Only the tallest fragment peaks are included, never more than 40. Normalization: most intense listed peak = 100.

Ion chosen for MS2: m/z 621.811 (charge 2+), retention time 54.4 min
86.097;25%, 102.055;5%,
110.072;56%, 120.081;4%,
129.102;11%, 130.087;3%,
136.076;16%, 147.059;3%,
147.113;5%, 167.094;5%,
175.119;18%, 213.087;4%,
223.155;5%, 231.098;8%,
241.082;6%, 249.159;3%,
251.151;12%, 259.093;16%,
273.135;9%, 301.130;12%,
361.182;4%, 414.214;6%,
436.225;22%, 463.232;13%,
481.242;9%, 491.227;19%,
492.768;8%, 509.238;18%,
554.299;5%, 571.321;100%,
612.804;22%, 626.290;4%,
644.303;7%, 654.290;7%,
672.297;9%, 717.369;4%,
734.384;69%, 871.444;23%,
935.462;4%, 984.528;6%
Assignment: EELHYPLGER
Chance of being right: 99%
Modifications: none | Share of listed intensity explained: 89% | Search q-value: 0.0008 | Stretches of unproven order: P6-L7, G8-E9
Matched peaks: 86.097 L/I immonium, 102.055 a1, 110.072 H immonium, 136.076 Y immonium, 175.119 y1, 223.155 internal LH-28, 231.098 a2, 241.082 b2-18, 251.151 internal LH, 259.093 b2, 273.135 internal HY-28, 301.130 internal HY, 361.182 y3, 414.214 internal LHY, 436.225 y7^2, 481.242 a4, 491.227 b4-18, 492.768 y8^2, 509.238 b4, 554.299 y5-17, 571.321 y5, 612.804 precursor-18^2, 644.303 a5, 654.290 b5-18, 672.297 b5, 734.384 y6, 871.444 y7, 984.528 y8

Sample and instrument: The sample under study is from Homo sapiens. Sample details: material: cells; extract: anti-Flag immunoprecipitation. Proteolytic enzyme: trypsin. The fragmentation method was HCD, and the measurements were made on Q Exactive HF.